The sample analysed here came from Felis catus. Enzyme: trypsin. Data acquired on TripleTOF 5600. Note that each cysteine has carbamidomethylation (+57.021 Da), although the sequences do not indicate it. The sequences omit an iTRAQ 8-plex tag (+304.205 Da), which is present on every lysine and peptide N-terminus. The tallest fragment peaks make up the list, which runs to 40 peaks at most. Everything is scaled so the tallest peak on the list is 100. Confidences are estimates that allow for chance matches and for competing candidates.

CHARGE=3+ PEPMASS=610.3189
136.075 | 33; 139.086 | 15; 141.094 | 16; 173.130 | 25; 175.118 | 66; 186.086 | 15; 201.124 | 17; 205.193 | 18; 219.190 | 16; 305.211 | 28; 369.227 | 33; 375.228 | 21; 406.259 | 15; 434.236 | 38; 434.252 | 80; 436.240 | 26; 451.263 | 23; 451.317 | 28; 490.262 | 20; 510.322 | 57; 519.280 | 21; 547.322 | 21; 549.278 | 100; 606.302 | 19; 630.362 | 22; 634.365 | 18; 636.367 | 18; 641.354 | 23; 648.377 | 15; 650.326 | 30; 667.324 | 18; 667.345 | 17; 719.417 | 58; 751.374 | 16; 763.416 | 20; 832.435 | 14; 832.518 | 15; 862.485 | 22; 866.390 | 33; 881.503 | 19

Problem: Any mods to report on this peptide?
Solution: None to report.

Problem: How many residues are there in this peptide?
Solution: Residues: 13.

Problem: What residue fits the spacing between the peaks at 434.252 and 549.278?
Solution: Gap: 115.026 | Match: aspartate (D) | Residue mass: 115.027

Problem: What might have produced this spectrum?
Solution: EDTLSLGTFQEER
Match probability: 99%

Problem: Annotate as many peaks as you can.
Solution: 175.118 = y1; 866.390 = y7; 434.252 = b1; 549.278 = b2; 650.326 = b3; 763.416 = b4; 832.435 = b5-18; 406.259 = a1; 305.211 = whole tag